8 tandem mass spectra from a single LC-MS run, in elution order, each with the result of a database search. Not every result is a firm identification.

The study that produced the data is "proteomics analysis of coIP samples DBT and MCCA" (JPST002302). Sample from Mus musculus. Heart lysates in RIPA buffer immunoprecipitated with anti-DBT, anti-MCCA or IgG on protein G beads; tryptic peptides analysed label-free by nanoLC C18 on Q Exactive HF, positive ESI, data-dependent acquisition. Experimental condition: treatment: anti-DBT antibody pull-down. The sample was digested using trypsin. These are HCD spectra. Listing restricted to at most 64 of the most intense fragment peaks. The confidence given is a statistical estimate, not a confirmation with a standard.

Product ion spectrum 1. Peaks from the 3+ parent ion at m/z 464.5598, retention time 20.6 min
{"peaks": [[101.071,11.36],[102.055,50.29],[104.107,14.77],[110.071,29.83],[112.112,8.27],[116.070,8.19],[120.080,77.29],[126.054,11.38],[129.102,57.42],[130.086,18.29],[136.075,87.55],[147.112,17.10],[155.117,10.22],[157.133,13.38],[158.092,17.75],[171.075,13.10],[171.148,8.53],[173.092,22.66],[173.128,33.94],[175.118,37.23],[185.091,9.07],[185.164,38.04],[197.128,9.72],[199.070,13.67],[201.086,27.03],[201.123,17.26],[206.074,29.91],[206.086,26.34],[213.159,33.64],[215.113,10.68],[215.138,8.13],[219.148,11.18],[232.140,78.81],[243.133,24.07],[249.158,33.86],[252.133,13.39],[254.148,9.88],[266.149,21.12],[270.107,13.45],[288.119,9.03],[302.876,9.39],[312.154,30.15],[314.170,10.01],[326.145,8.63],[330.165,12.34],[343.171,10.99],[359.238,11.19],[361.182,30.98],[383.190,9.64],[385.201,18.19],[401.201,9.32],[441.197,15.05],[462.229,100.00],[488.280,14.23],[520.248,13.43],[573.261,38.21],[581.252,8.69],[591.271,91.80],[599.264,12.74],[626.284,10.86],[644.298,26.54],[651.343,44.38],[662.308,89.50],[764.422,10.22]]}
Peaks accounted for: [(102.06, "a1+"), (158.09, "y1-NH3+"), (173.09, "internal EA-CO"), (173.13, "internal SL-CO"), (175.12, "y1+"), (199.07, "b2-H2O+"), (201.09, "internal EA"), (201.12, "internal SL"), (215.11, "y2-NH3+"), (215.14, "internal LE-CO"), (232.14, "y2+"), (243.13, "internal LE"), (270.11, "internal EAS-H2O"), (288.12, "internal EAS"), (312.15, "b3-H2O+"), (314.17, "internal LEA"), (330.17, "b3+"), (343.17, "y3-H2O+"), (361.18, "y3+"), (401.20, "internal SLEA"), (441.20, "b4-H2O+"), (462.23, "y4+"), (573.26, "y5-H2O+"), (591.27, "y5+"), (599.26, "b6-H2O+"), (644.30, "y6-H2O+"), (662.31, "y6+")]
Top hit: Q(deam)SLEASLAETEGR, confident
Mods: deamidation on Q1 | Theoretical neutral mass: 1390.6576 Da | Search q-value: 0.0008 | Measured neutral mass: 1390.658 Da

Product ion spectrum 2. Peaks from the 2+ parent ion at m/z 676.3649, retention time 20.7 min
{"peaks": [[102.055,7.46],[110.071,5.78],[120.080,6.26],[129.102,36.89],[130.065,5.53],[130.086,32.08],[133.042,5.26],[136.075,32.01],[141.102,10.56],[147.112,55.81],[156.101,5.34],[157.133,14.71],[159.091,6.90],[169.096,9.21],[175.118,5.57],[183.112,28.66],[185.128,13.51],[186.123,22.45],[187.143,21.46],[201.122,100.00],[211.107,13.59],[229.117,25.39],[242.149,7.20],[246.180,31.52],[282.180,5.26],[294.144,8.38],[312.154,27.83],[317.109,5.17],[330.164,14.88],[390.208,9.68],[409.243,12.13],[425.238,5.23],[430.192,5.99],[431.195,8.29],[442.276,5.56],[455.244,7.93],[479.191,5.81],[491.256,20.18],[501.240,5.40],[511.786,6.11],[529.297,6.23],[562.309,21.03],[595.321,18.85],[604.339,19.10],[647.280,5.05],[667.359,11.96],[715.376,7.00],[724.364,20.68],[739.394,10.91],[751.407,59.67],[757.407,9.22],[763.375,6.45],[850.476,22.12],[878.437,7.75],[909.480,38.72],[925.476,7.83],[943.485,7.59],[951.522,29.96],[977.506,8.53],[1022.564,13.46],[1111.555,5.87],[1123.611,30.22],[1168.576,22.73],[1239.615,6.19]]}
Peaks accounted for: [(102.06, "a1+"), (129.10, "y1-H2O+"), (130.09, "y1-NH3+"), (136.08, "Y immonium"), (147.11, "y1+"), (159.09, "W immonium"), (201.12, "a2+"), (211.11, "b2-H2O+"), (229.12, "b2+"), (246.18, "y2+"), (312.15, "b3-H2O+"), (330.16, "b3+"), (409.24, "y3+"), (425.24, "b4-H2O+"), (455.24, "y6++"), (479.19, "internal EWY"), (501.24, "internal K(cam)EW"), (511.79, "y7++"), (529.30, "internal TIK(cam)E"), (562.31, "y8++"), (595.32, "y4+"), (667.36, "parent-H2O++"), (724.36, "y5+"), (739.39, "b6-H2O+"), (757.41, "b6+"), (909.48, "y6+"), (925.48, "b7-H2O+"), (943.49, "b7+"), (1022.56, "y7+"), (1123.61, "y8+")]
Top hit: EVTIK(cam)EWYVK, likely
Measured neutral mass: 1350.715 Da

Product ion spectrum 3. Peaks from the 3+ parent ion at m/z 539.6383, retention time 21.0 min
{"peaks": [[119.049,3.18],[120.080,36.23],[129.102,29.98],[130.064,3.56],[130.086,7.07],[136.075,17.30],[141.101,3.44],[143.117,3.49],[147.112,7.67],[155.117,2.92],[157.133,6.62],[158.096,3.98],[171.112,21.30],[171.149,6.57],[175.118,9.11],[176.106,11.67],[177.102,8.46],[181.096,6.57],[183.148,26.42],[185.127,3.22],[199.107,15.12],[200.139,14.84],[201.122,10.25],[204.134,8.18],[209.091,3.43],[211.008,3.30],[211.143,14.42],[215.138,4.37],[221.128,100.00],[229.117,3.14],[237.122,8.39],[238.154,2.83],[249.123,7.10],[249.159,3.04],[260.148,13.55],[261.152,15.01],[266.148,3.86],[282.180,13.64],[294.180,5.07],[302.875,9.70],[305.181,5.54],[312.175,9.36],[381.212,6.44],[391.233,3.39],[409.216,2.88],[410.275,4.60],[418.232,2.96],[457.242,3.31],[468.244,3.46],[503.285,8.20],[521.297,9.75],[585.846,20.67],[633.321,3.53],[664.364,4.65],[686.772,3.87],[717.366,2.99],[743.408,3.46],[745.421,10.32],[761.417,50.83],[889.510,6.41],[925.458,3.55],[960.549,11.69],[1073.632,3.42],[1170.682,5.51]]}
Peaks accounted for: [(120.08, "F immonium"), (129.10, "y1-H2O+"), (130.09, "y1-NH3+"), (147.11, "y1+"), (157.13, "internal IA-CO"), (171.11, "internal PT-CO"), (181.10, "internal PT-H2O"), (183.15, "internal PI-CO"), (185.13, "internal IA"), (199.11, "internal PT"), (200.14, "internal AK"), (204.13, "y2+"), (211.14, "internal PI"), (221.13, "a2+"), (249.12, "b2+"), (282.18, "internal PIA"), (305.18, "y3+"), (381.21, "y7++"), (410.28, "internal PIAK"), (457.24, "internal PP(ox)VF"), (585.85, "y11++"), (664.36, "y6+"), (743.41, "y7-H2O+"), (761.42, "y7+"), (889.51, "y8+"), (960.55, "y9+"), (1073.63, "y10+"), (1170.68, "y11+")]
Top hit: TFPTPIAKPP(ox)VFTGK, possible
Measured neutral mass: 1615.893 Da

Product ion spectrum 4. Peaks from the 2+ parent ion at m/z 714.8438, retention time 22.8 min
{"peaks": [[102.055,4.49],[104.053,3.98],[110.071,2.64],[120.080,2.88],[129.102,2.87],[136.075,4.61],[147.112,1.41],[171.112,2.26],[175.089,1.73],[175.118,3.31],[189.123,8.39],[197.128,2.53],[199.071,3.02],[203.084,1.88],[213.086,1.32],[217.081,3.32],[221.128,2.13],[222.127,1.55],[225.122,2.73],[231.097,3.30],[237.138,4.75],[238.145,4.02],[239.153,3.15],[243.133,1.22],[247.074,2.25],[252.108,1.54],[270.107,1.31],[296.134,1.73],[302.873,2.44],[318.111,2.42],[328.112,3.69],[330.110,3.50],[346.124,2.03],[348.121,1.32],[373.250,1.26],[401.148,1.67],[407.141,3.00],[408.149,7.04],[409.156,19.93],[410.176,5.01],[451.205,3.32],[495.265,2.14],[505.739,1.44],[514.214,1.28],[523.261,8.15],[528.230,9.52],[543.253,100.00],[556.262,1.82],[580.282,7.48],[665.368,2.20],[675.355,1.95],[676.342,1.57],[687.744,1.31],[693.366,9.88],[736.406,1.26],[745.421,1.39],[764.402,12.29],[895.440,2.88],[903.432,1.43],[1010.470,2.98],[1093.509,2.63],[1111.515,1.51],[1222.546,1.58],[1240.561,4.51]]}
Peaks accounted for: [(102.06, "E immonium"), (104.05, "M immonium"), (110.07, "H immonium"), (171.11, "y2-H2O+"), (189.12, "y2+"), (296.13, "b3+"), (318.11, "internal AMD"), (328.11, "internal DTE-H2O"), (330.11, "internal MDT-H2O"), (346.12, "internal DTE"), (348.12, "internal MDT"), (410.18, "b4+"), (495.27, "a5+"), (505.74, "b10++"), (523.26, "b5+"), (556.26, "b11++"), (580.28, "b6+"), (665.37, "a7+"), (675.36, "b7-H2O+"), (676.34, "b7-NH3+"), (693.37, "b7+"), (736.41, "a8+"), (764.40, "b8+"), (895.44, "b9+"), (1010.47, "b10+"), (1093.51, "b11-H2O+"), (1111.52, "b11+"), (1222.55, "b12-H2O+"), (1240.56, "b12+")]
Top hit: ASHNIGIAMDTELG, confident
Mods: none | Theoretical neutral mass: 1427.6715 Da | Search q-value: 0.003 | Measured neutral mass: 1427.673 Da

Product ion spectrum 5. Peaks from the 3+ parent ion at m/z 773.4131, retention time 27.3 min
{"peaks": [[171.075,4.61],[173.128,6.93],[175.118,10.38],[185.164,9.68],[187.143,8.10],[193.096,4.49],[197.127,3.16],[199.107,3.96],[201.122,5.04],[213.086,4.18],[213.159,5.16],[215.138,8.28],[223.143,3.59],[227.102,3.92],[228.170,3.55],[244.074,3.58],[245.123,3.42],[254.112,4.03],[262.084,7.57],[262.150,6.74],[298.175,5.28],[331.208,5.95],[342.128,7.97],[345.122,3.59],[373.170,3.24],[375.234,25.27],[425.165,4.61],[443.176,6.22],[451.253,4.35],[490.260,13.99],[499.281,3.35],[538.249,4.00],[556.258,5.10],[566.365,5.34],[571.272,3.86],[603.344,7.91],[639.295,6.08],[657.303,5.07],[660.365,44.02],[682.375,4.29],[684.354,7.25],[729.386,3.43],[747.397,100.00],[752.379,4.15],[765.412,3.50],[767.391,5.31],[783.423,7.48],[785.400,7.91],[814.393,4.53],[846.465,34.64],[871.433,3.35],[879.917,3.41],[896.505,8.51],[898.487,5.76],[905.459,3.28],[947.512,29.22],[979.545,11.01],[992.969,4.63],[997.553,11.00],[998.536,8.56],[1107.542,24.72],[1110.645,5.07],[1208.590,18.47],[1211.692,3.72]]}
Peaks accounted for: nothing assigned
Top hit: no reliable match
Measured neutral mass: 2317.217 Da

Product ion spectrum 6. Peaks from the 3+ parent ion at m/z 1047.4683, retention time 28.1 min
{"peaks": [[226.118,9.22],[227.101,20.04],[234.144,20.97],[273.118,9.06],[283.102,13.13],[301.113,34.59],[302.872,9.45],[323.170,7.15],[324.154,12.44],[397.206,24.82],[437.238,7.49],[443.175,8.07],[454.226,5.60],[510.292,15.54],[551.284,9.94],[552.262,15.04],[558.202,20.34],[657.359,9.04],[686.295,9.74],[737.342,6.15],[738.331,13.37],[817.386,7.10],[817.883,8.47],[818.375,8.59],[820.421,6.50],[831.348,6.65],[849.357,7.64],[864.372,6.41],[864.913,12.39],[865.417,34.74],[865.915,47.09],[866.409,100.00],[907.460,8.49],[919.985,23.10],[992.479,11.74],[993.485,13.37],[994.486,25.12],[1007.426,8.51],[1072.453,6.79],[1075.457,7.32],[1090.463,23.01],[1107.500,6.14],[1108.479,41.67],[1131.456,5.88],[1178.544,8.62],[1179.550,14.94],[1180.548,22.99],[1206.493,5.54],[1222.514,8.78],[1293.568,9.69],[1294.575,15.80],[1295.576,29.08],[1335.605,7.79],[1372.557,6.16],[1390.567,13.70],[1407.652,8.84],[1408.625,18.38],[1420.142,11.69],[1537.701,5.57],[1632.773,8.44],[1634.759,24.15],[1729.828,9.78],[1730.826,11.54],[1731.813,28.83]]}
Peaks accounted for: [(234.14, "y2+"), (397.21, "y3+"), (454.23, "y7++"), (510.29, "y4+"), (657.36, "y5+"), (820.42, "y6+"), (907.46, "y7+"), (1108.48, "b20-H2O++"), (1178.54, "y20++"), (1180.55, "y10+"), (1295.58, "y11+")]
Top hit: MNGQPQENYK(me)NTPPTMDTDGSYFLYSK, unlikely; else MNGQPQE(me)NYKNTPPTMDTDGSYFLYSK, unlikely
Measured neutral mass: 3139.383 Da

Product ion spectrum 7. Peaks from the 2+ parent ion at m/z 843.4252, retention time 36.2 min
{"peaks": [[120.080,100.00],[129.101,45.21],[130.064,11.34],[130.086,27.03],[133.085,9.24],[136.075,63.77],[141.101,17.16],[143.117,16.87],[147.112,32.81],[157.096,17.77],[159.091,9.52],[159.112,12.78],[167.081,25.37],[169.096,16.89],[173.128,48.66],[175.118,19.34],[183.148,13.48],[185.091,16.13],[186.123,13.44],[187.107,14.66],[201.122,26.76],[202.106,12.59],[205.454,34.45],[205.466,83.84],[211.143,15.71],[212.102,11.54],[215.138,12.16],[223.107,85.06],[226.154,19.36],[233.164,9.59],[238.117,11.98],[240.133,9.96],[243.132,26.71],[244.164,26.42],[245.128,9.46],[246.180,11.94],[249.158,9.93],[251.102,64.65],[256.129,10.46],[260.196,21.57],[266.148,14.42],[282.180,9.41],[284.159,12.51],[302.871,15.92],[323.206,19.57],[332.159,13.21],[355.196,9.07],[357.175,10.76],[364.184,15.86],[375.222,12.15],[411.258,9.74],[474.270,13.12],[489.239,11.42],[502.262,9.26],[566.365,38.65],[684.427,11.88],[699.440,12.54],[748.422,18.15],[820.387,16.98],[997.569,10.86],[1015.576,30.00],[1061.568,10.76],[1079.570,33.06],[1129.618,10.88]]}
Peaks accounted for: [(120.08, "F immonium"), (129.10, "y1-H2O+"), (130.09, "y1-NH3+"), (136.08, "Y immonium"), (147.11, "y1+"), (223.11, "a2+"), (251.10, "b2+"), (260.20, "y2+"), (332.16, "internal P(ox)AF"), (357.18, "internal LEN"), (364.18, "b3+"), (375.22, "y3+"), (489.24, "internal M(ox)LLD"), (684.43, "y6-CH4SO+"), (748.42, "y6+"), (1015.58, "y9-CH4SO+"), (1061.57, "y9-H2O+"), (1079.57, "y9+"), (1129.62, "y10-CH4SO+")]
Top hit: SYLENP(ox)AFM(ox)LLDLK, likely
Measured neutral mass: 1684.836 Da

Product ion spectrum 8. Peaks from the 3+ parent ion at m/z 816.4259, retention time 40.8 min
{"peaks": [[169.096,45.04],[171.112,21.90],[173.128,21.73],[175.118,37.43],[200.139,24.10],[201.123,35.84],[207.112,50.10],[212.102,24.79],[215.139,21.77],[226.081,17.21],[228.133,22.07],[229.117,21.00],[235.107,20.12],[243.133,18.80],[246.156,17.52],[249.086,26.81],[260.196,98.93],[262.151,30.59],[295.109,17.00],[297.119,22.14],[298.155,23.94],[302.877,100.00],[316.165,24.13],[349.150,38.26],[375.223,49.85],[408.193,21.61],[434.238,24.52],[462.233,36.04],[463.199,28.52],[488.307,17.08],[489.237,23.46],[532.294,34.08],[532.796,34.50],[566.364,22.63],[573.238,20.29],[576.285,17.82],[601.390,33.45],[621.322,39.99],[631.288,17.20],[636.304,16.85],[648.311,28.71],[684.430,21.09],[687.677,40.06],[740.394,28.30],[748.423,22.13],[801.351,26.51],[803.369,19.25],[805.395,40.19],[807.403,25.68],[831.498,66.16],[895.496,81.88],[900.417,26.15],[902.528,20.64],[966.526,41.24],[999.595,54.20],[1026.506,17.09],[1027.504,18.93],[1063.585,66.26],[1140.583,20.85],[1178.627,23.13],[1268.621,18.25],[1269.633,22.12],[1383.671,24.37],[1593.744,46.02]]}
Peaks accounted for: [(207.11, "a2+"), (235.11, "b2+"), (260.20, "y2+"), (316.17, "internal PAF"), (349.15, "b3+"), (375.22, "y3+"), (408.19, "internal FM(ox)L"), (434.24, "a4+"), (462.23, "b4+"), (463.20, "internal PAFM(ox)"), (488.31, "y4+"), (489.24, "internal M(ox)LLD"), (532.29, "y9++"), (532.80, "y9++ isotope"), (576.29, "internal PAFM(ox)L"), (601.39, "y5+"), (631.29, "b5-NH3+"), (648.31, "b5+"), (684.43, "y6-CH4SO+"), (748.42, "y6+"), (831.50, "y7-CH4SO+"), (895.50, "y7+"), (902.53, "y8-CH4SO+"), (966.53, "y8+"), (1026.51, "b8+"), (1027.50, "b17-NH3++"), (1063.59, "y9+"), (1140.58, "y19-H2O++"), (1268.62, "b10+"), (1269.63, "b10+ isotope")]
Top hit: FSNLWKSYLENPAFM(ox)LLDLK via the M+2 peak, probable; else FSNLWKSYLEN(deam)PAFM(ox)LLDLK via the M+1 peak, unlikely
Mods: oxidation on M15 | Theoretical neutral mass: 2444.2450 Da | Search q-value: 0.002 | Measured neutral mass: 2446.256 Da (M+2 peak)